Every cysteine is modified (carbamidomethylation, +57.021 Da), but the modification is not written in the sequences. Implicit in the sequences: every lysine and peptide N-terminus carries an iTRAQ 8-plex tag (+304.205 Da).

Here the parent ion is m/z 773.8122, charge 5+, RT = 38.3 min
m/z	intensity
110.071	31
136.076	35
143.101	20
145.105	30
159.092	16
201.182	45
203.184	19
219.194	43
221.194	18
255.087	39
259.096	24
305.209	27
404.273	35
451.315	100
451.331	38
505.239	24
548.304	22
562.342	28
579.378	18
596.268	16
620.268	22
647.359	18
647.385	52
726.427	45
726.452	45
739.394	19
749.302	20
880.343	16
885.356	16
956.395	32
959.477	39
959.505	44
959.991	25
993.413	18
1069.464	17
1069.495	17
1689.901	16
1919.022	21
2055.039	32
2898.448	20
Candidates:
  VITVTGTRPDDETIDHLIETGNSEQIFQK: 90%
PTMs: only the fixed ones
Molecular formula: C154[13C]14H274N44[15N]2O57
Error: -3.1 ppm
Intensity explained: 34%
Order taken from the database: I2-T13, I14-D15, L17-E24, Q25-I26
Peaks accounted for:
110.071	31	imm H
136.076	35	?
143.101	20	?
145.105	30	?
159.092	16	?
201.182	45	?
203.184	19	?
219.194	43	?
221.194	18	?
255.087	39	?
259.096	24	?
305.209	27	intact tag
404.273	35	b1
451.315	100	y1
451.331	38	?
505.239	24	?
548.304	22	?
562.342	28	y2-NH3
579.378	18	y2
596.268	16	?
620.268	22	?
647.359	18	?
647.385	52	?
726.427	45	?
726.452	45	y3
739.394	19	?
749.302	20	?
880.343	16	?
885.356	16	?
956.395	32	?
959.477	39	?
959.505	44	b15++
959.991	25	?
993.413	18	?
1069.464	17	?
1069.495	17	?
1689.901	16	b13
1919.022	21	?
2055.039	32	b16
2898.448	20	b24

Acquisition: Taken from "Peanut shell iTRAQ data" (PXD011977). In terms of species, the sample is from Arachis hypogaea. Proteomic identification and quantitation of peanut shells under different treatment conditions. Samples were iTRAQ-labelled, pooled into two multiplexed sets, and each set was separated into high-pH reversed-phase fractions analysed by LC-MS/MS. Sample details: run type: fraction series; material: shell; extract: high-pH reversed-phase peptide fraction; itraq channels: mixed treatment conditions. Cleaved with trypsin. What were the spectra measured on? TripleTOF 5600.